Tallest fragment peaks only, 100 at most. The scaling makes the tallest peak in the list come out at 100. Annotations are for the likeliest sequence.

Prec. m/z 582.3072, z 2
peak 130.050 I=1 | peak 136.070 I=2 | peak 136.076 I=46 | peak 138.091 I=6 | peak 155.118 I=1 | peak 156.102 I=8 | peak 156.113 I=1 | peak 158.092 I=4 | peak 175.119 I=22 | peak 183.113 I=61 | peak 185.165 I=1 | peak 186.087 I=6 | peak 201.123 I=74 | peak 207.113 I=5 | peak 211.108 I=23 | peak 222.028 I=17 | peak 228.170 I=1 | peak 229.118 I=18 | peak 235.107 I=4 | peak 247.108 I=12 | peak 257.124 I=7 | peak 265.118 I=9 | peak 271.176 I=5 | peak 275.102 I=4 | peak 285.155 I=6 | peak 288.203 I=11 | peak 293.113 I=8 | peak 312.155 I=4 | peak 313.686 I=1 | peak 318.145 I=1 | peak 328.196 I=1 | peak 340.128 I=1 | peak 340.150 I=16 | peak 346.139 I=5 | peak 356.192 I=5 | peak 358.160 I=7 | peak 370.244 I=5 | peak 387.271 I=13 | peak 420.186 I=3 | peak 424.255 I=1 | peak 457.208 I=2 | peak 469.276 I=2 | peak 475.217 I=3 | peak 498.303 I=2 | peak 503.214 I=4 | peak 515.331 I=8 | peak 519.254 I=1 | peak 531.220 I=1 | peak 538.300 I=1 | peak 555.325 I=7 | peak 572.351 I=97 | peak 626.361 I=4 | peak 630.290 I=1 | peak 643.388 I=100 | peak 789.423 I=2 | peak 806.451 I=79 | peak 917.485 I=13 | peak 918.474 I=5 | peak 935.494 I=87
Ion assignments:
175.12 y1
288.20 y2
387.27 y3
515.33 y4
572.35 y5
643.39 y6
806.45 y7
935.49 y8
229.12 b2
358.16 b3
158.09 y1-NH3
271.18 y2-NH3
370.24 y3-NH3
498.30 y4-NH3
555.33 y5-NH3
626.36 y6-NH3
313.69 y6-NH3^2
789.42 y7-NH3
917.49 y8-H2O
918.47 y8-NH3
211.11 b2-H2O
340.15 b3-H2O
503.21 b4-H2O
201.12 a2
186.09 int(GQ)
207.11 int(YA-CO)
235.11 int(YA)
257.12 int(AGQ)
265.12 int(EY-CO)
275.10 int(EY-H2O)
285.16 int(GQV)
293.11 int(EY)
356.19 int(AGQV)
420.19 int(YAGQ)
136.08 Imm-Y
Candidate: EVEYAGQVLR (0.99)
Mods: none
Molecular formula: C51H82N14O17
Calculated mass: 1162.5982 Da
Share of listed intensity explained: 84%
Backbone bonds with an ion: 8 of 9
Source protein: 23 kDa subunit of oxygen evolving system of photosystem II (KK1_005944, A0A151U238)
Residues: 116-125
Taxon: Cajanus cajan

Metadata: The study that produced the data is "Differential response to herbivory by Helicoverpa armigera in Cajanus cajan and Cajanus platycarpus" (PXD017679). This sample is of Cajanus cajan origin. Experimental condition: material: leaf. Proteins were subjected to digestion with trypsin. The measurements were made on Q Exactive HF.